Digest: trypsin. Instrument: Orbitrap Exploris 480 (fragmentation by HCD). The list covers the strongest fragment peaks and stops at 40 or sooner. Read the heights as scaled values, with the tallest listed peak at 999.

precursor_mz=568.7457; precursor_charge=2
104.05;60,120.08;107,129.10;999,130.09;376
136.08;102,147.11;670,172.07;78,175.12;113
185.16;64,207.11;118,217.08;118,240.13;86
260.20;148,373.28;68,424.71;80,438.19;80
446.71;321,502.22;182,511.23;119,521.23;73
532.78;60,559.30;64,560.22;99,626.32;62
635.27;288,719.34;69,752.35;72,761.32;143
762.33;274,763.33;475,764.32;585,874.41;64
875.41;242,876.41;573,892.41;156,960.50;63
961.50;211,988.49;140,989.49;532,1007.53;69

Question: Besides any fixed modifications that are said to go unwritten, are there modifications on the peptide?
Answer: Yes. Modification entry: carbamidomethylation on C6.

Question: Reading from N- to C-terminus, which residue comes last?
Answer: Arginine, R.

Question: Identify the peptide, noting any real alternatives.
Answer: DEKENC[Carbamidomethyl]WR
Probability correct: 0.99

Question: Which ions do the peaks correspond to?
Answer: y1 = 175.12, y3 = 521.23, y4 = 635.27, y5 = 764.32, y6 = 892.41, y6^2 = 446.71, y7^2 = 511.23, b4 = 502.22, y6-H2O = 874.41, y6-NH3^2 = 438.19, a2 = 217.08, precursor-NH3^2 = 560.22

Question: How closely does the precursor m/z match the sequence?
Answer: Calculation gives m/z 568.7431, hence an error of +4.6 ppm.